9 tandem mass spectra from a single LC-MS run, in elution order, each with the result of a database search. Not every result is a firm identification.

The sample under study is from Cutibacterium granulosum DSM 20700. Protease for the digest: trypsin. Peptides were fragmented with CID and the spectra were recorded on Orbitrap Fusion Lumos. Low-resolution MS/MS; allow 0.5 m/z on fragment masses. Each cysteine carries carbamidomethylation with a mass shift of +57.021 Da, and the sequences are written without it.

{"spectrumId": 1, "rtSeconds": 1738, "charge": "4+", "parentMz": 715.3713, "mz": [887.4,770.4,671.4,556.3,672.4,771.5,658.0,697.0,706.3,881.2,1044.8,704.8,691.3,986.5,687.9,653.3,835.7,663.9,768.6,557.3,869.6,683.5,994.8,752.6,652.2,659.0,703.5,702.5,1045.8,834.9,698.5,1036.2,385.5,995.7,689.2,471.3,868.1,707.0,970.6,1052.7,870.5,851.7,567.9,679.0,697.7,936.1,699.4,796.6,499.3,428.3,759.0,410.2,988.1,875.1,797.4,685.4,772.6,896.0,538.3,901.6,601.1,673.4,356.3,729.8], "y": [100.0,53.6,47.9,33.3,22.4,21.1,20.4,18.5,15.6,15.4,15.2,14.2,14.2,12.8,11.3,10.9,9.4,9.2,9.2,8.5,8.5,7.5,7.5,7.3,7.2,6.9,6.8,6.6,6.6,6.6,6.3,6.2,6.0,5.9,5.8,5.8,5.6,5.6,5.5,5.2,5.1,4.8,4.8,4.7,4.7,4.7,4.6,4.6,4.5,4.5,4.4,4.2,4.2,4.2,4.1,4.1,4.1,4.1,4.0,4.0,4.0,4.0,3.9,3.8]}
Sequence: AKGVDLVISGHTHRDDVSTVVDGASGHK with an M+1 precursor (0.99)
Chemical formula: C120H197N39O42
Taxon: Cutibacterium granulosum
Measured neutral mass: 2857.456 Da (M+1 peak)
Order not shown by the fragments: A1-V4, L6-V7, G10-S18, S25-K28
Annotation: b(4) at 356.3; y(4) at 428.3; b(5) at 471.3; y(5) at 499.3; y(6)-H2O at 538.3; y(6) at 556.3; y(6) isotope at 557.3; y(7)-H2O at 653.3; b(19)^3+ at 663.9; y(7) at 671.4; y(7) isotope at 672.4; b(7) at 683.5; b(20)^3+ at 697.0; a(8) at 768.6; y(8) at 770.4; y(8) isotope at 771.5; b(8) at 796.6; y(9) at 869.6; y(9) isotope at 870.5; y(10) at 970.6; y(19)^2+ at 988.1; b(20)^2+ at 1044.8

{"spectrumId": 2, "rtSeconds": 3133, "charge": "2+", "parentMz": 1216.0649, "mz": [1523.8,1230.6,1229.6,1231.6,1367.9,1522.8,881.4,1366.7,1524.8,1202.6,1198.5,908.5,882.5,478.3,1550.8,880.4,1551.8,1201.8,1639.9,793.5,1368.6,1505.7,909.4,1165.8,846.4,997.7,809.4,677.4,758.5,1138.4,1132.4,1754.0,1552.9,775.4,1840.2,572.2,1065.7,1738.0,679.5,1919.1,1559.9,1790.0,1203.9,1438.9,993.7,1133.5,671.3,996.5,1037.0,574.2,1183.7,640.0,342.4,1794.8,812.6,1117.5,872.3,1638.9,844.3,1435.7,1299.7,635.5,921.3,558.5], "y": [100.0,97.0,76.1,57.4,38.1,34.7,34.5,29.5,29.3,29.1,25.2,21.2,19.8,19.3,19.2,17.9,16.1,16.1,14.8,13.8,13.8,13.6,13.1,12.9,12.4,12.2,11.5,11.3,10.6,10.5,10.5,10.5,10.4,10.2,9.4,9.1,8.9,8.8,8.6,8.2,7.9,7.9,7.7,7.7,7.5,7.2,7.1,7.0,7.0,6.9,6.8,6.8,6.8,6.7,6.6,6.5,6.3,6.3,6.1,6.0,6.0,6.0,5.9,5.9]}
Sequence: TGTVSFTVDGVHPHDAMSIMDGR with an M+1 precursor (0.90)
Chemical formula: C102H160N30O35S2
Measured neutral mass: 2430.115 Da (M+1 peak)
Order not shown by the fragments: T1-V8, G10-V11, M17-I19, M20-R23
Annotation: y(4) at 478.3; b(7)-NH3 at 677.4; b(8)-H2O at 775.4; b(8) at 793.5; y(7) at 809.4; y(8) at 880.4; b(9) at 908.5; b(9) isotope at 909.4; y(10) at 1132.4; y(10) isotope at 1133.5; b(12)-H2O at 1183.7; y(11) at 1229.6; y(12) at 1366.7; b(14) at 1435.7; y(14)-NH3 at 1505.7; y(14) at 1522.8; b(15) at 1550.8; b(15) isotope at 1551.8

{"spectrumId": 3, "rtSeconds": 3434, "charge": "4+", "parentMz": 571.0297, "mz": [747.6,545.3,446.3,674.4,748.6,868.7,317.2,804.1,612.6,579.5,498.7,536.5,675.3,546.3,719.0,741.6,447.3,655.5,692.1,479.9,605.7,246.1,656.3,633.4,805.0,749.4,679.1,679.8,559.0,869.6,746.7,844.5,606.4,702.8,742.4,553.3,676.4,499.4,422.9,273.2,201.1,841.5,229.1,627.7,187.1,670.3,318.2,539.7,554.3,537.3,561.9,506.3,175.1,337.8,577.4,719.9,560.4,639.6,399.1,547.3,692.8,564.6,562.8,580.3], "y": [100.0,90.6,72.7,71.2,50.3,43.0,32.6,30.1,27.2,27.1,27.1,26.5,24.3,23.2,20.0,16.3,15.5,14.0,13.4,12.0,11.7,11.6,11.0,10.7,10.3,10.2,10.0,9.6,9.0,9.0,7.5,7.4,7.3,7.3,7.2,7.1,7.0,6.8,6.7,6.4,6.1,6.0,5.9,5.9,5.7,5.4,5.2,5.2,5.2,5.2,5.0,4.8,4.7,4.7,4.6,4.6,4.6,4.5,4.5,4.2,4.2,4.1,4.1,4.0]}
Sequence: MHVDHLMFAAGPEGLEVEAAR with an M+1 precursor (0.99)
Chemical formula: C99H154N28O30S2
Taxon: Cutibacterium granulosum
Measured neutral mass: 2280.090 Da (M+1 peak)
Order not shown by the fragments: M1-F8, P12-E13
Annotation: y(1) at 175.1; y(2)-NH3 at 229.1; y(2) at 246.1; y(5)^2+ at 273.2; y(3) at 317.2; y(4) at 446.3; y(4) isotope at 447.3; b(13)^3+ at 479.9; b(14)^3+ at 498.7; b(8)^2+ at 506.3; y(5) at 545.3; y(5) isotope at 546.3; b(10)^2+ at 577.4; b(16)^3+ at 579.5; b(11)^2+ at 605.7; b(17)^3+ at 612.6; b(18)^3+ at 655.5; y(6) at 674.4; y(6) isotope at 675.3; b(19)^3+ at 679.1; b(13)^2+ at 719.0; b(14)^2+ at 747.6; b(15)^2+ at 804.1; y(8) at 844.5; b(16)^2+ at 868.7

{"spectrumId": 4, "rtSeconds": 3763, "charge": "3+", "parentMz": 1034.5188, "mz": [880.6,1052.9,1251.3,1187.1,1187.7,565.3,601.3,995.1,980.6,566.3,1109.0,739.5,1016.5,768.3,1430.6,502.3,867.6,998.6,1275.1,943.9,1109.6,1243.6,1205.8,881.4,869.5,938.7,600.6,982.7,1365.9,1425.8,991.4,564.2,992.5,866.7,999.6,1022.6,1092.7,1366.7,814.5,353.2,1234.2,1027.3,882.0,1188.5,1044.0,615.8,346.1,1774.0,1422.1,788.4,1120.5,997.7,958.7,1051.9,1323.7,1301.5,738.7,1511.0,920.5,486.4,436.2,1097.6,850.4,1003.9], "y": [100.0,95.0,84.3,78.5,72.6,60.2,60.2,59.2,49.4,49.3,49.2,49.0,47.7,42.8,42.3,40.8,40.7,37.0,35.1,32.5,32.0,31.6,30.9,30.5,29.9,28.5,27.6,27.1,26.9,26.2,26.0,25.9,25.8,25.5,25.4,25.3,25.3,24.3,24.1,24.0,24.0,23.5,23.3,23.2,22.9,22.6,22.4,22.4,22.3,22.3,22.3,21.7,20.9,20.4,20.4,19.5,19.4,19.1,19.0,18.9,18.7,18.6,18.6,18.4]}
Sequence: QIQTEQGVIDLDGQ(deam)WEWVHVHPELSR with an M+1 precursor (0.85)
Chemical formula: C138H206N38O44
Taxon: Cutibacterium granulosum
Measured neutral mass: 3100.535 Da (M+1 peak)
Order not shown by the fragments: Q1-I2, Q3-E5, G7-V8, D12-H21, E23-R26
Annotation: b(3)-NH3 at 353.2; y(4)-H2O at 486.4; y(5) at 601.3; b(7)-NH3 at 768.3; b(22)^3+ at 866.7; y(15)^2+ at 938.7; y(16)^2+ at 995.1; b(9) at 997.7; y(17)^2+ at 1052.9; y(18)^2+ at 1109.0; y(20)^2+ at 1187.1; y(21)^2+ at 1251.3; b(12)-NH3 at 1323.7; y(24)^2+ at 1430.6

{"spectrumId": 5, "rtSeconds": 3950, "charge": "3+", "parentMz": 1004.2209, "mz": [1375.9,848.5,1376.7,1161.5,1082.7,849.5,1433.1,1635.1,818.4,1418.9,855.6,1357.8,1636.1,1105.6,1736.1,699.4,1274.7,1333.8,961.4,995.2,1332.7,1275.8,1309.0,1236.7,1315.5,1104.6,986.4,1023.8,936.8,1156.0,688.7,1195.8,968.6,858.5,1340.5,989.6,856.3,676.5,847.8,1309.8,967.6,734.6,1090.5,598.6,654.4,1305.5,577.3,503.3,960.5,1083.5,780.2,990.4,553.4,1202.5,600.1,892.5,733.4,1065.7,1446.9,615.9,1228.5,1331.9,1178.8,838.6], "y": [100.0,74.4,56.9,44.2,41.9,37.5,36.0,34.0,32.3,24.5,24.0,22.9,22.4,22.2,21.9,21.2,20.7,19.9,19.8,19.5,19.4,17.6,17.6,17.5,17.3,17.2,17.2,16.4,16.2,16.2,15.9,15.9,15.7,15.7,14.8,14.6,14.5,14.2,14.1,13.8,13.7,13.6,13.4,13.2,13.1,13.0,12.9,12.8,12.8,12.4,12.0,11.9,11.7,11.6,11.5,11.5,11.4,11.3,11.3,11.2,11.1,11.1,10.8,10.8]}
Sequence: DRMTTQDIEAITPQTLINIRPVTAAIK with an M+1 precursor (0.98)
Chemical formula: C130H225N37O42S
Taxon: Cutibacterium granulosum
Measured neutral mass: 3009.641 Da (M+1 peak)
Order not shown by the fragments: D1-Q6, P13-T15, P21-V22, T23-A24, I26-K27
Annotation: y(5) at 503.3; a(5) at 577.3; y(11)^2+ at 598.6; b(12)^2+ at 688.7; y(7) at 699.4; b(6) at 733.4; y(15)^2+ at 818.4; y(8)-NH3 at 838.6; b(7) at 848.5; b(7) isotope at 849.5; y(8) at 855.6; y(18)^2+ at 960.5; b(8) at 961.4; y(9) at 968.6; y(10)-NH3 at 1065.7; y(10) at 1082.7; b(9) at 1090.5; b(20)^2+ at 1156.0; b(10) at 1161.5; y(11)-NH3 at 1178.8; y(11) at 1195.8; b(11) at 1274.7; b(11) isotope at 1275.8; y(12) at 1309.0; y(12) isotope at 1309.8; b(24)^2+ at 1340.5; b(25)^2+ at 1375.9; y(15) at 1635.1; y(15) isotope at 1636.1; y(16) at 1736.1

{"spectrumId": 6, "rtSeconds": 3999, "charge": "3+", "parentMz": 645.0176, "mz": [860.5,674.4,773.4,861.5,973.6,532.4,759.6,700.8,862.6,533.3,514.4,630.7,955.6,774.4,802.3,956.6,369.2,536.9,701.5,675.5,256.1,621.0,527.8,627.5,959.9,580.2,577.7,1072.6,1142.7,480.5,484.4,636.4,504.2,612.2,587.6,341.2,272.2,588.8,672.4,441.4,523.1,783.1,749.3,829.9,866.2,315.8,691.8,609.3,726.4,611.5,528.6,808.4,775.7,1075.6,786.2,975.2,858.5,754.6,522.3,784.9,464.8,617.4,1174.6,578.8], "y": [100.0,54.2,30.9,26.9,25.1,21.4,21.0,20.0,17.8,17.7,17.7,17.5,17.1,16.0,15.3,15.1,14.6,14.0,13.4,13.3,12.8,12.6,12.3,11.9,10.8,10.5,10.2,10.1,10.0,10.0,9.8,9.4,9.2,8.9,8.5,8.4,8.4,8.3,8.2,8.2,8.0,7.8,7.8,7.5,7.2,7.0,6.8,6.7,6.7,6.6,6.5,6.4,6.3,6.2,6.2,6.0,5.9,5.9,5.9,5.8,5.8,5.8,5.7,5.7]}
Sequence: LAALYPEGGTVSVDDLIAK with an M+1 precursor (0.90)
Chemical formula: C87H142N20O29
Taxon: Cutibacterium granulosum
Measured neutral mass: 1932.031 Da (M+1 peak)
Order not shown by the fragments: L1-A3, P6-E7, G8-T10, D14-K19
Annotation: b(3) at 256.1; b(4) at 369.2; y(9)^2+ at 480.5; b(5)-H2O at 514.4; b(11)-H2O^2+ at 527.8; b(5) at 532.4; b(11)^2+ at 536.9; b(12)^2+ at 580.2; b(6)-H2O at 611.5; b(13)-H2O^2+ at 621.0; y(6) at 674.4; y(6) isotope at 675.5; y(14)^2+ at 700.8; y(7) at 773.4; y(7) isotope at 774.4; y(8) at 860.5; y(8) isotope at 861.5; b(10) at 973.6; b(11) at 1072.6; y(12) at 1174.6

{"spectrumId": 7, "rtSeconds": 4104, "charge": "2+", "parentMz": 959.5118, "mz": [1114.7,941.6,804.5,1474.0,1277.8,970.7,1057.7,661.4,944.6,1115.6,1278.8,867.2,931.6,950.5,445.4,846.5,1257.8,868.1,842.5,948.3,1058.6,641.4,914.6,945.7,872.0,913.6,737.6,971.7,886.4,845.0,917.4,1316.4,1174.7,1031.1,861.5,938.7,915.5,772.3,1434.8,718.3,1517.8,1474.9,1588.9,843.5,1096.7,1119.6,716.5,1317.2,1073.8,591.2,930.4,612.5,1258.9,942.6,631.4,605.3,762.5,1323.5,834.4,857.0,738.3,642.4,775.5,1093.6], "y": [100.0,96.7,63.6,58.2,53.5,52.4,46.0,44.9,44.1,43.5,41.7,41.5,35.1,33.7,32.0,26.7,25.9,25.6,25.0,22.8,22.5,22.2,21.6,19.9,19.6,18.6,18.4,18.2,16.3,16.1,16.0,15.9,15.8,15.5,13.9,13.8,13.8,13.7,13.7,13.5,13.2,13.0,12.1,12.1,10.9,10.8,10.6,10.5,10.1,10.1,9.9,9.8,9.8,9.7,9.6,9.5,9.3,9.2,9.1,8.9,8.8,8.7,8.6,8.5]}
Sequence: VMVDPVYGSPLVSQLVSK (0.90)
Chemical formula: C87H144N20O26S
Taxon: Cutibacterium granulosum
Measured neutral mass: 1917.009 Da
Order not shown by the fragments: V1-V3, P5-V6, P10-V12, S13-K18
Annotation: b(4) at 445.4; b(6) at 641.4; b(6) isotope at 642.4; y(6) at 661.4; y(14)^2+ at 737.6; b(7) at 804.5; b(8) at 861.5; p-H2O^2+ at 950.5; y(9) at 970.7; y(9) isotope at 971.7; y(10) at 1057.7; y(10) isotope at 1058.6; y(11)-H2O at 1096.7; y(11) at 1114.7; y(11) isotope at 1115.6; b(12) at 1257.8; b(12) isotope at 1258.9; y(12) at 1277.8; y(12) isotope at 1278.8; y(14) at 1474.0; y(14) isotope at 1474.9; y(15) at 1588.9

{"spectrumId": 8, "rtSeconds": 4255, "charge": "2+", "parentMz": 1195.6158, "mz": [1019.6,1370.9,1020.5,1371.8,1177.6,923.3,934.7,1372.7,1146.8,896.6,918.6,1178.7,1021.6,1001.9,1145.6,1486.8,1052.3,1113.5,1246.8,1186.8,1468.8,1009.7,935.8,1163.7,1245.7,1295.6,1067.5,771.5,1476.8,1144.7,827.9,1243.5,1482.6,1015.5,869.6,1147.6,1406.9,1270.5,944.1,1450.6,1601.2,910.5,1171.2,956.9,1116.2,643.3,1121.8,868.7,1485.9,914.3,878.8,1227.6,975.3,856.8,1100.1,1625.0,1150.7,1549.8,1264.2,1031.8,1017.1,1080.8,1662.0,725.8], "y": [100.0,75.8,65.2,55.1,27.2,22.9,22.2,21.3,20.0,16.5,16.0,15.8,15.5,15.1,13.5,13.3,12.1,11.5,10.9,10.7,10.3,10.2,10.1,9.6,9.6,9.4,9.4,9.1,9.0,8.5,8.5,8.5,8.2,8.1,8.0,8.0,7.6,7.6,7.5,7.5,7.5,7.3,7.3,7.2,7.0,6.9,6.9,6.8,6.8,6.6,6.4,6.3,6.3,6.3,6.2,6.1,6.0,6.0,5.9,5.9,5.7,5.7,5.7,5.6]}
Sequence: ATYADLIRDPELIAAMQAGVDR with an M+1 precursor (0.90)
Chemical formula: C103H169N29O34S
Measured neutral mass: 2389.217 Da (M+1 peak)
Order not shown by the fragments: A1-D5, L6-R8, P10-E11, A14-R22
Annotation: y(9) at 918.6; y(17)^2+ at 934.7; b(9) at 1019.6; b(9) isotope at 1020.5; y(10) at 1031.8; y(11) at 1144.7; b(11)-H2O at 1227.6; b(11) at 1245.7; y(13) at 1370.9; y(13) isotope at 1371.8; y(14)-NH3 at 1468.8; y(14) at 1485.9; y(15)-NH3 at 1625.0

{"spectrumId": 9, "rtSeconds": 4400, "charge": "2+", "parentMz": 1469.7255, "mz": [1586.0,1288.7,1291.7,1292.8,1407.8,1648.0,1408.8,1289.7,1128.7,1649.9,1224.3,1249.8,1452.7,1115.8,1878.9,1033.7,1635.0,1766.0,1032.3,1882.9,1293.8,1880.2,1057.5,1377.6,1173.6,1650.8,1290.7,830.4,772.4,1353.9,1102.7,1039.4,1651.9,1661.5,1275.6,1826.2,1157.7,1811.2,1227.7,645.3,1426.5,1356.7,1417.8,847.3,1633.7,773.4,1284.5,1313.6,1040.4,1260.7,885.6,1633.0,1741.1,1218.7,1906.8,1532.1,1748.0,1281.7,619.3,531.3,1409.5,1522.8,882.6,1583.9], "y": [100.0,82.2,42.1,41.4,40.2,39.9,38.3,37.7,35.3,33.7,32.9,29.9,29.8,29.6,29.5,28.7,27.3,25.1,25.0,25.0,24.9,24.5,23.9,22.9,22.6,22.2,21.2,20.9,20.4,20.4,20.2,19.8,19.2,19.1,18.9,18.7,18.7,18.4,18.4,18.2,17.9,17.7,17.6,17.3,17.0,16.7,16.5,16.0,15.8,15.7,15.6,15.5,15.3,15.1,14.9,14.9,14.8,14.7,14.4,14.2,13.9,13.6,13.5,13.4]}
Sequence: AIGELFDEGKLDQDDCVFLQ(deam)LATPSR (0.70) or AIGELFDEGKLDQ(deam)DDCVFLQLATPSR (0.20)
Measured neutral mass: 2937.436 Da
Annotation under the best match: y(5) at 531.3; y(9) at 1033.7; b(11) at 1173.6; a(12) at 1260.7; y(11)-NH3 or y(22)-H2O^2+ at 1275.6; b(12) at 1288.7; b(12) isotope at 1289.7; y(12) at 1407.8; y(12) isotope at 1408.8; y(13) at 1522.8; y(14)-NH3 at 1633.7; y(15)-H2O at 1748.0; y(15) at 1766.0; y(16) at 1878.9